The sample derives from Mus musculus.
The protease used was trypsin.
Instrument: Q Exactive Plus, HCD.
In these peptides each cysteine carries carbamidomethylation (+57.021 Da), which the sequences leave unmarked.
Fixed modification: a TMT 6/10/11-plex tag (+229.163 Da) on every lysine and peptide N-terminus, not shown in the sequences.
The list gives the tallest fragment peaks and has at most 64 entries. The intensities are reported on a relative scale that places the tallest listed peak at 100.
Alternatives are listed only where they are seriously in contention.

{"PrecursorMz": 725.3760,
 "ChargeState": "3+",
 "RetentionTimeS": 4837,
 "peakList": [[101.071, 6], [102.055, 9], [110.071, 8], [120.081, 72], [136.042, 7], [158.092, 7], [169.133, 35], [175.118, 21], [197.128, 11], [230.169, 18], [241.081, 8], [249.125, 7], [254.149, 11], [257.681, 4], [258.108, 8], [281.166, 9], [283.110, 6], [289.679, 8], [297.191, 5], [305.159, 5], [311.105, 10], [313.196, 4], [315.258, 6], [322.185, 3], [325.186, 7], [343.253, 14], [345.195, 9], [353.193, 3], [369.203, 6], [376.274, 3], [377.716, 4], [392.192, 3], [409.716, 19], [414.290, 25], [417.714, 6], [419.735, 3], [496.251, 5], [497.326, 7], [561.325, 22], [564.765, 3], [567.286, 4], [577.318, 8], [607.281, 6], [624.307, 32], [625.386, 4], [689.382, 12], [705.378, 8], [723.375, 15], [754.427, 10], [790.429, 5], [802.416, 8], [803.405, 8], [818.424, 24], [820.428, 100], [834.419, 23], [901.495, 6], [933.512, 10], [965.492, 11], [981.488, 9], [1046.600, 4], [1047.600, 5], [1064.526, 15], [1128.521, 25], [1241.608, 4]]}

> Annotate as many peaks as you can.
820.428,y8
120.081,imm F
169.133,internal PV-CO
624.307,y6
1128.521,b7
414.290,b2
818.424,b5
561.325,b3
175.118,y1
230.169,whole tag
1064.526,b7-CH4SO
723.375,y7
343.253,b1
689.382,b4
254.149,internal PVG
197.128,internal PV
965.492,b6
311.105,internal FM[Dioxidation]
754.427,b5-CH4SO
933.512,y9
102.055,imm E
803.405,y8-NH3
258.108,internal QE
802.416,y8-H2O
158.092,y1-NH3
497.326,b3-CH4SO
325.186,internal PVGA
315.258,a1
901.495,b6-CH4SO
101.071,imm Q
283.110,internal FM[Dioxidation]-CO
607.281,y6-NH3
305.159,y2-NH3
496.251,y4
1047.600,y10 iso1
790.429,a5
625.386,b4-CH4SO
1046.600,y10
1241.608,b8
567.286,y5
322.185,y2
392.192,y3-NH3

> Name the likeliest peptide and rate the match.
1. LAM[Oxidation]QEFM[Dioxidation]ILPVGASSFR - fairly high, 90%

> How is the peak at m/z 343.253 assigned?
The ion b1 gives the peak at m/z 343.253; it corresponds to the first residue (L), charge 1+.

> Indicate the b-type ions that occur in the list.
b1, b2, b3, b4, b5, b6, b7 and b8.